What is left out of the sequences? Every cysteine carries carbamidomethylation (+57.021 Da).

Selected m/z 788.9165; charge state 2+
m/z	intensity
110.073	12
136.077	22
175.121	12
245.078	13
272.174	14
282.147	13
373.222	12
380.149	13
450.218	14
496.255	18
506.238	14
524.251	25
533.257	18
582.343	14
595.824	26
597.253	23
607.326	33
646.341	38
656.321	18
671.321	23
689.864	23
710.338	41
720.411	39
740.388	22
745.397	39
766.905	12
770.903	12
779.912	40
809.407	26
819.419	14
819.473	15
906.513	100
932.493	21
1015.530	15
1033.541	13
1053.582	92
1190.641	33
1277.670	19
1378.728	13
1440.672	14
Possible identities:
  PTTSHFSVLSFTPR, 0.99
Calculated mass: 1575.8045 Da; Protein match: Sialic acid-binding Ig-like lectin 10 (SIGLEC10, Q96LC7); Residues: 192-205; Organism: Homo sapiens; Neutral mass: 1575.818 Da; Residues the ladder does not order: S10-F11
Fragment annotation: 906.513 -> y8 | 1053.582 -> y9 | 779.912 -> parent-18^2 | 720.411 -> y6 | 607.326 -> y5 | 1190.641 -> y10 | 595.824 -> y10^2 | 524.251 -> b5 | 689.864 -> y12^2 | 671.321 -> b6 | 740.388 -> y13^2 | 1277.670 -> y11 | 496.255 -> a5 | 819.473 -> y7 | 272.174 -> y2 | 506.238 -> b5-18 | 1378.728 -> y12 | 282.147 -> b3-18 | 110.073 -> H immonium | 175.121 -> y1 | 373.222 -> y3

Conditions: The analysed material came from Homo sapiens. The digestion used trypsin. Method used for fragmentation: HCD.